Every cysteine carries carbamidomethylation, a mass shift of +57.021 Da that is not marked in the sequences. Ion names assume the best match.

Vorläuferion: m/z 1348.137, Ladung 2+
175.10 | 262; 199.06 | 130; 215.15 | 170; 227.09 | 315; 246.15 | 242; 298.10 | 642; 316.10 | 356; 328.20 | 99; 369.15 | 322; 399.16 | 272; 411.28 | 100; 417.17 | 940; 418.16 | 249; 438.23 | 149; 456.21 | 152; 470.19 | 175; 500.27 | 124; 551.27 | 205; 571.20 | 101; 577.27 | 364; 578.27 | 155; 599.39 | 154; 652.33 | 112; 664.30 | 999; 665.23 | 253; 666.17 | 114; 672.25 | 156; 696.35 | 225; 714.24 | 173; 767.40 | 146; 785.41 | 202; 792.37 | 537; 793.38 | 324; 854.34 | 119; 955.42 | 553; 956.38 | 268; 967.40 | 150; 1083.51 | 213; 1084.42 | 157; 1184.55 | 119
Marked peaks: 175.10: y1 or a2, 246.15: y2, 298.10: b3-H2O, 316.10: b3, 399.16: b4-H2O or y4-H2O, 417.17: y4 or b4, 577.27: y5, 578.27: y5 isotope, 664.30: y6, 665.23: y6 isotope, 696.35: b7-H2O, 714.24: b7, 767.40: b8-H2O, 785.41: b8, 792.37: y7, 793.38: y7 isotope, 854.34: b9-H2O, 955.42: y8, 956.38: y8 isotope, 967.40: b10-H2O, 1083.51: y9, 1084.42: y9 isotope, 1184.55: y10
Interpretation: SDITPEAASILDNAITQYQSCGNAR [very strong, 98%]
PTMs: only the fixed ones; Backbone bonds with an ion: 10 of 24; Order not shown by the fragments: S1-I3, T4-A7, S9-I15, C21-N23, A24-R25

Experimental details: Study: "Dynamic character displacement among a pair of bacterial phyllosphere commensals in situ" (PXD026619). Species listed for the study: Rhizobium sp. Leaf68 and Sphingomonas sp. Leaf257. For digestion, trypsin was used. Measured on Orbitrap Fusion (HCD). Expect fragment mass errors of up to 0.5 m/z.